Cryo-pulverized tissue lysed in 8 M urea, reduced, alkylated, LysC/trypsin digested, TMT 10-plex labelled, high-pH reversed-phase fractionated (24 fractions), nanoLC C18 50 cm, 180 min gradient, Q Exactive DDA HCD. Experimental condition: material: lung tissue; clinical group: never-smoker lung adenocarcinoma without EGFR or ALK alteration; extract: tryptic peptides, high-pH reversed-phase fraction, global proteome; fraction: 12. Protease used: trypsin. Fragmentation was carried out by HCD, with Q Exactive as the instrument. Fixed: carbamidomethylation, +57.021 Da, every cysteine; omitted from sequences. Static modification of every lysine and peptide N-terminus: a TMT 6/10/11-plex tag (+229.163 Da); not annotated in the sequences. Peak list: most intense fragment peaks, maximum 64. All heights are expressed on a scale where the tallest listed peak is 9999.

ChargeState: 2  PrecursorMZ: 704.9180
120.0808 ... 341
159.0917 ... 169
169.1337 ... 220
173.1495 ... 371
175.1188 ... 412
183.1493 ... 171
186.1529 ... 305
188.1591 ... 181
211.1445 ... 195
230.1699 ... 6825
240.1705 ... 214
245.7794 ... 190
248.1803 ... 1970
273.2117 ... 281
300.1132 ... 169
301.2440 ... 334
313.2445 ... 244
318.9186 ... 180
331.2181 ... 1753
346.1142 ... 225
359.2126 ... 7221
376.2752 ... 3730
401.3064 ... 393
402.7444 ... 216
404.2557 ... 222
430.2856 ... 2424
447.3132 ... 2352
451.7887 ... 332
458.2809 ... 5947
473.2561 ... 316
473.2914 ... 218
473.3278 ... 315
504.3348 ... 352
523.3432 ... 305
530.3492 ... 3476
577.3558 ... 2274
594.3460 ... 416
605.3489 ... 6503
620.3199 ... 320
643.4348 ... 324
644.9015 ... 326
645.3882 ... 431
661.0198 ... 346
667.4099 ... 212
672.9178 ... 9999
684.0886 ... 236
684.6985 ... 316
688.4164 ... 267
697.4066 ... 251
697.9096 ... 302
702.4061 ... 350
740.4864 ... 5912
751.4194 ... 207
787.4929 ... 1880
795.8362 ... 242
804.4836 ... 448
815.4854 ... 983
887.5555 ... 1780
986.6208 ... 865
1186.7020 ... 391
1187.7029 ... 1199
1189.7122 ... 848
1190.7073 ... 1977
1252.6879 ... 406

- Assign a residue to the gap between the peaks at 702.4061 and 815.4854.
  A difference of 113.0793 is observed; it matches leucine or isoleucine (L/I), residue mass 113.0841.

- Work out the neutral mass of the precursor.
  1407.821 Da. Working: subtract the proton mass 1.00728 from the m/z, then multiply by 2.

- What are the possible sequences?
  1) EVFPIM[+15.9949]AK - 99%

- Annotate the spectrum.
  p-CH4SO++ = 672.9178; b1 = 359.2126; intact tag = 230.1699; b3 = 605.3489; b2 = 458.2809; y5-CH4SO = 740.4864; y1 = 376.2752; y3-CH4SO = 530.3492; a2 = 430.2856; y2 = 447.3132; a3 = 577.3558; a5 = 787.4929; y6-CH4SO = 887.5555; a1 = 331.2181; b5 = 815.4854; y7-CH4SO = 986.6208; y5 = 804.4836; y3 = 594.3460; b4 = 702.4061; imm F = 120.0808; y4-CH4SO = 643.4348; y5++ = 402.7444; PI internal = 211.1445; PI-CO internal = 183.1493

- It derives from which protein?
  Mannose-1-phosphate guanylyltransferase catalytic subunit beta (GMPPB, Q9Y5P6), residues 196 to 203.

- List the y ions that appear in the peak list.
  y1, y2, y3 and y5.